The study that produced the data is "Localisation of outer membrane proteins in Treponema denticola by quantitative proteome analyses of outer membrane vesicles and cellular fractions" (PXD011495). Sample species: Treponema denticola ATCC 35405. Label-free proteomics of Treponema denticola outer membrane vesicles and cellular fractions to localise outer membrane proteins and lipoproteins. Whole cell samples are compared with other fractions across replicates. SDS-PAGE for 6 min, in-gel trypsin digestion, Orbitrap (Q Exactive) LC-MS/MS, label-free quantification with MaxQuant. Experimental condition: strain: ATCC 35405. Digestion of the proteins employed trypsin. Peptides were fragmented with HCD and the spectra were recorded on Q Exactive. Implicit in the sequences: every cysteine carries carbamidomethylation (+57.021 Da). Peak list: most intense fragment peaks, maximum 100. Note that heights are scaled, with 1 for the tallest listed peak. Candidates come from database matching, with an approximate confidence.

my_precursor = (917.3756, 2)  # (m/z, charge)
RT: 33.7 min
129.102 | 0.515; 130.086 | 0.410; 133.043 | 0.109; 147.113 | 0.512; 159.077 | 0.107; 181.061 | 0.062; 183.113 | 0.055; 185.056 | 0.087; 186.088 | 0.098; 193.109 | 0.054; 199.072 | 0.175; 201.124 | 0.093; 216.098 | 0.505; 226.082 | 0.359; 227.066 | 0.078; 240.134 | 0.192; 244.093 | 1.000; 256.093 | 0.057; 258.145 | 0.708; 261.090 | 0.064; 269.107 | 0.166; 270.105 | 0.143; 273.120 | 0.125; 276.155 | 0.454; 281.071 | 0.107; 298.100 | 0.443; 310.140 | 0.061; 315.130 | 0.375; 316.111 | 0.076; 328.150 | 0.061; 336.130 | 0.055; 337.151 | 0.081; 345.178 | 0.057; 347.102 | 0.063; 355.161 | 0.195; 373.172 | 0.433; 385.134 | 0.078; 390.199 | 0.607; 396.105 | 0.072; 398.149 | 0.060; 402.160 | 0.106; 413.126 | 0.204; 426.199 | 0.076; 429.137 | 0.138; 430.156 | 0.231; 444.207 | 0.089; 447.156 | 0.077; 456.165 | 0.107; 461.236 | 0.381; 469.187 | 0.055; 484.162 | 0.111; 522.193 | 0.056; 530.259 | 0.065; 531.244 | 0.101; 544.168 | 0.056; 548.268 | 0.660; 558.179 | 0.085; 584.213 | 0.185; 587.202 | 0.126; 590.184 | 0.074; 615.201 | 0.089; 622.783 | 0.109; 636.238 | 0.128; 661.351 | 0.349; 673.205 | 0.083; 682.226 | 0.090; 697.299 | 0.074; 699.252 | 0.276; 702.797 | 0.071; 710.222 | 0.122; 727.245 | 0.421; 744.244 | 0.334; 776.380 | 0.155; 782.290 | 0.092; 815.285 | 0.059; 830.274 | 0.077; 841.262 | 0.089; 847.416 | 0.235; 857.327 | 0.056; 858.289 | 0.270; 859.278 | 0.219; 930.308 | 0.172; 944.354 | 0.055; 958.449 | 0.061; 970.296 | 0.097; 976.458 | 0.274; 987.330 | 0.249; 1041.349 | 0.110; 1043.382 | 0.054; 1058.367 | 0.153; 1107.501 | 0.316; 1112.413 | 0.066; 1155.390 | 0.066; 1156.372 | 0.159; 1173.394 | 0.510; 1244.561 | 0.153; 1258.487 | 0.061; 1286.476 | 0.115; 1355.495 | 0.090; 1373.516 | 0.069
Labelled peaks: 147.113: y1 +K | 276.155: y2 +E | 390.199: y3 +N | 461.236: y4 +A | 548.268: y5 +S | 661.351: y6 +I | 776.380: y7 +D | 847.416: y8 +A | 976.458: y9 +E | 1107.501: y10 +M | 1244.561: y11 +H | 622.783: y11++ | 702.797: y12++ +C | 244.093: b2 +NE | 315.130: b3 +A | 430.156: b4 +D | 590.184: b5 +C | 727.245: b6 +H | 858.289: b7 +M | 987.330: b8 +E | 1058.367: b9 +A | 1173.394: b10 +D | 587.202: b10++ | 1286.476: b11 +I | 1373.516: b12 +S | 129.102: y1-H2O | 130.086: y1-NH3 | 258.145: y2-H2O | 373.172: y3-NH3 | 444.207: y4-NH3 | 530.259: y5-H2O | 531.244: y5-NH3 | 958.449: y9-H2O | 226.082: b2-H2O | 227.066: b2-NH3 | 413.126: b4-NH3 | 710.222: b6-NH3 | 841.262: b7-NH3 | 970.296: b8-NH3 | 1041.349: b9-NH3 | 1155.390: b10-H2O | 1156.372: b10-NH3 | 1355.495: b12-H2O | 216.098: a2 | 402.160: a4 | 699.252: a6 | 1258.487: a11 | 159.077: internal SA | 183.113: internal IS-H2O | 186.088: internal AN | 201.124: internal IS | 261.090: internal ME | 269.107: internal HM | 270.105: internal CH-CO | 273.120: internal SAN | 298.100: internal CH | 347.102: internal ADC | 398.149: internal HME | 429.137: internal CHM | 447.156: internal MEAD | 469.187: internal HMEA | 484.162: internal ADCH | 544.168: internal DCHM | 558.179: internal CHME | 133.043: Imm-C(cam)
Leading candidate: NEADCHMEADISANEK
Estimated probability: 0.99
Modifications: only the fixed ones
Calculated monoisotopic mass: 1832.7305 Da
Matched intensity: 81%
Bonds covered: 14 of 15
Protein: Pathogen-specific surface antigen, putative (TDE_1511, Q73MJ7)
Position in protein: 89-104
Species: Treponema denticola
Precursor neutral mass: 1832.737 Da
Residues the ladder does not order: N1-E2